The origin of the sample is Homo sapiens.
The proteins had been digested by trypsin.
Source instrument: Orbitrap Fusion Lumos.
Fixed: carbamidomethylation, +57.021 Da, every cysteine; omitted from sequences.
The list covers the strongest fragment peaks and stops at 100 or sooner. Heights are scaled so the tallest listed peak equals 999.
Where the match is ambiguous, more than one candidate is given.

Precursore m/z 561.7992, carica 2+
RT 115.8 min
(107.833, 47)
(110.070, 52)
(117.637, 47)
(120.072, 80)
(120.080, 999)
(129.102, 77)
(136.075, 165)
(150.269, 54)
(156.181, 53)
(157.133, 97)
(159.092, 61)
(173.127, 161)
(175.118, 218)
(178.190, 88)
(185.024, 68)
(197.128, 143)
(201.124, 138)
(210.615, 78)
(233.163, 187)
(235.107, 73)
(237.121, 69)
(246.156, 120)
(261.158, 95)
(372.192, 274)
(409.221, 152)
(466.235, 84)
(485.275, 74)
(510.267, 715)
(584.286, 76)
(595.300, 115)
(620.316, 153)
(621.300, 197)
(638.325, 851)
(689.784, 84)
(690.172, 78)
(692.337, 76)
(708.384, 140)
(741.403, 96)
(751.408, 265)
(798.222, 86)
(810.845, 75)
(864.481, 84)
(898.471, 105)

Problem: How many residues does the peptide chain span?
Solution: A total of 9 residues.

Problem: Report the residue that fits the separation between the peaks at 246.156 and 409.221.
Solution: Spacing 163.065 -> tyrosine (Y), residue mass 163.063.

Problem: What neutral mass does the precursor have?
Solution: Using (m/z − 1.00728) × 2, the mass is 1121.584 Da.

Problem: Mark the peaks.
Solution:
120.080 → imm. F
136.075 → imm. Y
175.118 → y1
197.128 → a2
233.163 → internal-LF-CO
235.107 → internal-YA
246.156 → y2
261.158 → internal-LF
372.192 → b3
409.221 → y3
485.275 → b4
510.267 → y4
620.316 → y5-H2O
621.300 → y5-NH3
638.325 → y5
751.408 → y6
898.471 → y7

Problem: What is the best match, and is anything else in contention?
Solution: {"(pyro)-QLFLQTYAR": "99%"}

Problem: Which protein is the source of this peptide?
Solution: Coatomer subunit alpha (COPA, P53621), residues 957 to 965.

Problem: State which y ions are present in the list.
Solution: y1, y2, y3, y4, y5, y6 and y7.

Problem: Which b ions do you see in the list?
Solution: b3 and b4.

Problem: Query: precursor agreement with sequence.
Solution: The m/z should be 561.8007 in theory, so the error is -2.8 ppm.